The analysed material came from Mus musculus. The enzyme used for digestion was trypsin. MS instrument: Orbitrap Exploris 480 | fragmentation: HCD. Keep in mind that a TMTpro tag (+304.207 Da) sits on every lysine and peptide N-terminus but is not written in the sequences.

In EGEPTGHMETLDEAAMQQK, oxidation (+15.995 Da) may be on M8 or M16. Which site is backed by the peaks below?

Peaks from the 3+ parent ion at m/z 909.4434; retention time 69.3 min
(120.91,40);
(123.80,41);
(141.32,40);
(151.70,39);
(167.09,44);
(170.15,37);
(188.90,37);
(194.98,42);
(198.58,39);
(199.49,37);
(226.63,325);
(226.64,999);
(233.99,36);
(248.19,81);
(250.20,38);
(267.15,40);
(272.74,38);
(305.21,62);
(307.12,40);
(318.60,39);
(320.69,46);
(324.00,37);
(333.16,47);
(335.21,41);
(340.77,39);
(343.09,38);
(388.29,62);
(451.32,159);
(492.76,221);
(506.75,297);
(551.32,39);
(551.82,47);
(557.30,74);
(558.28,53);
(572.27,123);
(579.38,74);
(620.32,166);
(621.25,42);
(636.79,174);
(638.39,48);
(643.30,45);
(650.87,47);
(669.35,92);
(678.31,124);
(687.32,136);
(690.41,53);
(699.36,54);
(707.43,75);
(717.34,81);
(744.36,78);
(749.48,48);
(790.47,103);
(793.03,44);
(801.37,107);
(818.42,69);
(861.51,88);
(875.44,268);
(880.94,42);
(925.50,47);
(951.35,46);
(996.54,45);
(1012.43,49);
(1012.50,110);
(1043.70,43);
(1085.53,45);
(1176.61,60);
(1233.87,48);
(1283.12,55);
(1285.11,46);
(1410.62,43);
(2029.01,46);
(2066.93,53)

ion(s): b8++ at 572.27, b9++ at 636.79 and b10++ at 687.32 | fits: M16 | does not fit: M8. Localized to M16: EGEPTGHMETLDEAAM[Oxidation]QQK.

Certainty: 99%
Ions assigned:
ion	m/z
whole tag	305.21
y1	451.32
b7++	506.75
b8++	572.27
y2	579.38
b3	620.32
b9++	636.79
b10-H2O++	678.31
b10++	687.32
y3-NH3	690.41
b4-H2O	699.36
y3	707.43
y4-CH4SO	790.47
b12++	801.37
b5	818.42
y5-CH4SO	861.51
b6	875.44
y5	925.50
y6	996.54
b7	1012.50
y8-CH4SO	1176.61